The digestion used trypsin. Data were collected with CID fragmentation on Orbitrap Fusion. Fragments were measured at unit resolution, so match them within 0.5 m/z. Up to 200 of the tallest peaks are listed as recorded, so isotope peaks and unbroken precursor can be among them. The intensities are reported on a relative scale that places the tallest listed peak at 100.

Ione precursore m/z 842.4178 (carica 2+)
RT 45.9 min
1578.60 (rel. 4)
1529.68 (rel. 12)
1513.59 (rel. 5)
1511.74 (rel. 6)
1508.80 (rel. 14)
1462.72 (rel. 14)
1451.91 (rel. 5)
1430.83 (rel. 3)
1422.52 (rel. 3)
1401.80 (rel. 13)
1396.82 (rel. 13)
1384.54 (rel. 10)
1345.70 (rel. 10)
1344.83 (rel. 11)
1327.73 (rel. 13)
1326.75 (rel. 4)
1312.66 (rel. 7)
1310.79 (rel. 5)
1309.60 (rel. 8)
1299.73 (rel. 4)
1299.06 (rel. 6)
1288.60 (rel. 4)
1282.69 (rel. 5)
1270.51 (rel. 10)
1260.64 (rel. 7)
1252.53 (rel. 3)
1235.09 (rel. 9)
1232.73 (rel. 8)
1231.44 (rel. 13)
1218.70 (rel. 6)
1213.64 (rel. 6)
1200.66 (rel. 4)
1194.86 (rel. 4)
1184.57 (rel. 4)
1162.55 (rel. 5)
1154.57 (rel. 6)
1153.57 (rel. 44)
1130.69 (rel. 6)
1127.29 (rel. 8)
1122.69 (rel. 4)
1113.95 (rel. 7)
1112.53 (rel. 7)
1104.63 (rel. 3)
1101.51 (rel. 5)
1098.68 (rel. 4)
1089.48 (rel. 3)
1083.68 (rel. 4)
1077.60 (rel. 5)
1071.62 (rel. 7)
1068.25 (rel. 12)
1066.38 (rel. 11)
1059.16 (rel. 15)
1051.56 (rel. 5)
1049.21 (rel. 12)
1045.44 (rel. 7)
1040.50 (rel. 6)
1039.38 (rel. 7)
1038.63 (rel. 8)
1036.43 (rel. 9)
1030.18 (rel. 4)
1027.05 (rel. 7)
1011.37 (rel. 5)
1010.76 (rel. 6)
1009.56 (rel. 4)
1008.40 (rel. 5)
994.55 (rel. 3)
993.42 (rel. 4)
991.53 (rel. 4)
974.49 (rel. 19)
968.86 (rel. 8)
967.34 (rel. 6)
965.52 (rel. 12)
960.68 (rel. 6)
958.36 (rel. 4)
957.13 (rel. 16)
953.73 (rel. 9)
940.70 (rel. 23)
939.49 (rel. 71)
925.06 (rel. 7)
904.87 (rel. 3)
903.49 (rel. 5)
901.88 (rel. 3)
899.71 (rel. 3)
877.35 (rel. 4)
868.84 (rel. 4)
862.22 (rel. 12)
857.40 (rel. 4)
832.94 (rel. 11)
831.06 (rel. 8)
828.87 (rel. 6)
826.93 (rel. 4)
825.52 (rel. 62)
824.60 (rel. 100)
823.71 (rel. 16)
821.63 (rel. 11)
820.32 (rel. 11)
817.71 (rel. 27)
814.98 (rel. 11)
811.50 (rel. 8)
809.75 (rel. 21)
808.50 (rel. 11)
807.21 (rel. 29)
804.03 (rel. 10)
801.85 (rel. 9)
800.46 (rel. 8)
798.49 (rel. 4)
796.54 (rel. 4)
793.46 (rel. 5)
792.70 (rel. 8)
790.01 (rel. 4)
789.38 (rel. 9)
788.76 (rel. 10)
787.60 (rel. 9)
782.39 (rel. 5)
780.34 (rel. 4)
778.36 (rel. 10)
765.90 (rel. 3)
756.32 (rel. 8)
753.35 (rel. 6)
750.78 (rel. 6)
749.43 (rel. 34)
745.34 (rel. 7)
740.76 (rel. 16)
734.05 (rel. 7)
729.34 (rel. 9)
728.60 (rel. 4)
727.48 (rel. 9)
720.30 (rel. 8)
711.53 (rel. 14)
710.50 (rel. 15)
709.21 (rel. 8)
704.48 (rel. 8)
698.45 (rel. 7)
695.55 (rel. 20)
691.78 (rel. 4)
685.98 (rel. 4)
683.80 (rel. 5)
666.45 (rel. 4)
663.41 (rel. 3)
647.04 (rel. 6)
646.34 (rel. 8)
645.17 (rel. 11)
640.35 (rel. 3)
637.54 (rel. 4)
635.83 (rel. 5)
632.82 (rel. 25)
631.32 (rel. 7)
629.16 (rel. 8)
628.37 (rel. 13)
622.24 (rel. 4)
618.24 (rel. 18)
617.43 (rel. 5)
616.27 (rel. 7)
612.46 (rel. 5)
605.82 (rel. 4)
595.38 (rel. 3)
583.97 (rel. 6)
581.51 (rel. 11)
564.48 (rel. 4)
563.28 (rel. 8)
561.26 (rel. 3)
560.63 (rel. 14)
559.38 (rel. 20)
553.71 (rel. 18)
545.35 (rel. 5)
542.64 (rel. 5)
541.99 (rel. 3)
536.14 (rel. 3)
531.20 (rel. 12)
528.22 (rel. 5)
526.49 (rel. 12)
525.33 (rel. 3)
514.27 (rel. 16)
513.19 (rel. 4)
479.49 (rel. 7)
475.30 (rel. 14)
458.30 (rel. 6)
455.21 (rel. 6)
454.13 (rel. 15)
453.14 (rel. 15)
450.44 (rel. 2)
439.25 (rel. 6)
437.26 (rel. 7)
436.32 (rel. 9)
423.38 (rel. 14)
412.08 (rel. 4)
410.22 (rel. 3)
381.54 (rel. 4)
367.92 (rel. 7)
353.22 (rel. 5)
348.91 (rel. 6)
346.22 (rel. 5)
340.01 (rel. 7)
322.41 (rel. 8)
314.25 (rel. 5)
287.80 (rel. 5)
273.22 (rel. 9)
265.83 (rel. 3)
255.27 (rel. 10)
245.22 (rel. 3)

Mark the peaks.
y(5)-NH3	436.32
y(5)	453.14
b(5)-H2O	513.19
b(5)-NH3	514.27
b(5)	531.20
y(6)-H2O	563.28
y(6)	581.51
a(6)	618.24
b(6)-H2O	628.37
y(7)	710.50
b(7)	745.34
y(14)++	749.43
y(9)	939.49
b(9)	974.49
y(10)	1038.63
y(11)	1153.57
y(11) isotope	1154.57
b(11)	1231.44
y(12)	1282.69
b(13)-NH3	1384.54
y(13)	1396.82
b(13)	1401.80
b(15)-H2O	1511.74
b(15)	1529.68

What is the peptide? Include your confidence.
SVTNEDVTQEQLGGAK[+8.0142] (confidence 0.99)

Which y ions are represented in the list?
y5, y6, y7, y9, y10, y11, y12, y13 and y14.

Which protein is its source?
Propionyl-CoA carboxylase beta chain, mitochondrial (Pccb, Q99MN9), residues 235 to 250.

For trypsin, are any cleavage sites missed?
No missed sites.

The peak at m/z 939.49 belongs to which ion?
Ion y(9) is the peak at m/z 939.49: the last 9 residues (TQEQLGGAK), charge 1+.